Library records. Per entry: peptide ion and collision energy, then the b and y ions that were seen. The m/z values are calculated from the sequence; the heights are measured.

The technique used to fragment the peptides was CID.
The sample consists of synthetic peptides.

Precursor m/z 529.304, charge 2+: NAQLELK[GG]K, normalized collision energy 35
186.087 140 b2
314.146 480 b3
389.251 250 y2
427.230 440 b4
436.764 360 y6++
472.282 390 y7++
502.335 390 y3
556.273 70 b5
631.377 639 y4
669.357 70 b6
744.461 999 y5
872.520 440 y6
911.495 190 b7
943.557 10 y7

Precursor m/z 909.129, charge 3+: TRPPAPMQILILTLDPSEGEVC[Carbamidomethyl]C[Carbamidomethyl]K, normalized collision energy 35
307.143 20 y2
467.174 100 y3
496.771 40 b9++
523.299 20 b5
533.221 150 y9++
553.313 50 b10++
566.242 70 y4
590.734 30 y10++
609.855 210 b11++
620.352 20 b6
647.276 50 y11++
666.397 240 b12++
695.285 50 y5
697.800 50 y12++
716.921 290 b13++
751.392 60 b7
752.307 130 y6
754.342 50 y13++
773.463 390 b14++
810.884 30 y14++
830.976 999 b15++
867.426 40 y15++
879.451 90 b8
881.349 170 y7
923.019 30 b17++
923.968 20 y16++
968.381 50 y8
987.540 130 b18++
992.535 80 b9
1016.051 50 b19++
1053.518 60 y18++
1065.434 589 y9
1080.572 140 b20++
1105.619 40 b10
1130.106 380 b21++
1137.562 30 y20++
1180.461 589 y10
1210.122 160 b22++
1218.703 110 b11
1234.615 30 y22++
1290.137 80 b23++
1293.545 130 y11
1331.787 40 b12
1394.593 80 y12
1432.834 10 b13
1507.677 30 y13
1545.919 10 b14
1660.945 60 b15

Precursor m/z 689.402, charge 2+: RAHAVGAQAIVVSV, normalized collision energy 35
304.187 10 y3
396.217 30 b8++
403.255 20 y4
431.736 180 b9++
436.242 10 b4
488.278 320 b10++
535.310 40 b5
537.812 999 b11++
587.376 829 y6
630.862 420 b13++
663.369 20 b7
791.427 30 b8
862.464 40 b9
975.548 150 b10
1074.617 100 b11
1173.685 20 b12

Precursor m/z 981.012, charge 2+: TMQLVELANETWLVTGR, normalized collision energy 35
333.188 539 y3
361.154 50 b3
432.257 390 y4
474.238 90 b4
538.280 40 y9++
545.341 659 y5
573.307 180 b5
694.862 10 y12++
702.349 170 b6
731.420 569 y6
744.396 30 y13++
815.433 310 b7
832.468 490 y7
864.968 130 y15++
886.470 470 b8
930.488 20 y16++
961.510 230 y8
1000.513 70 b9
1075.553 999 y9
1129.556 360 b10
1146.590 829 y10
1230.604 280 b11
1259.674 360 y11
1388.717 500 y12
1416.683 240 b12
1487.785 150 y13
1529.767 250 b13
1600.869 60 y14
1628.835 470 b14
1728.928 20 y15
1729.883 130 b15
1786.904 20 b16

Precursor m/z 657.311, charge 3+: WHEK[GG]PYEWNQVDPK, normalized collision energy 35
227.098 10 b3++
244.166 400 y2
324.146 70 b2
359.193 30 y3
443.725 20 y7++
453.188 40 b3
458.261 30 y4
478.225 40 b6++
542.746 140 b7++
586.320 50 y5
635.786 110 b8++
638.304 60 y10++
692.807 50 b9++
695.326 90 b4
700.362 90 y6
756.836 70 b10++
759.373 40 y11++
792.379 20 b5
806.371 160 b11++
823.894 60 y12++
863.884 999 b12++
886.442 110 y7
892.424 20 y13++
955.442 30 b6
1015.484 40 y8
1084.485 40 b7
1270.564 20 b8
1275.600 20 y10

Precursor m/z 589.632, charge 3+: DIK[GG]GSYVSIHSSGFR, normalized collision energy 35
229.118 36 b2
308.158 12 b5++
345.670 59 y6++
379.209 24 y3
402.212 24 y7++
445.728 83 y8++
466.241 48 y4
471.256 440 b3
482.740 12 b8++
495.262 59 y9++
528.278 48 b4
539.282 36 b9++
553.273 131 y5
576.793 71 y10++
607.812 24 b10++
615.310 12 b5
620.309 48 y11++
648.820 999 y12++
651.328 24 b11++
690.332 131 y6
694.844 24 b12++
769.889 464 y13++
796.889 24 b14++
803.416 24 y7
826.431 24 y14++
877.441 24 b7
890.448 59 y8
964.473 12 b8

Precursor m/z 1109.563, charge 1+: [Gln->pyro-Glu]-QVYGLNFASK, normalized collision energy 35
374.171 70 b3
431.193 250 b4
452.250 90 y4
544.277 130 b5
566.293 90 y5
658.320 90 b6
679.377 20 y6
736.399 100 y7
805.388 999 b7
876.425 40 b8
899.462 130 y8
963.457 60 b9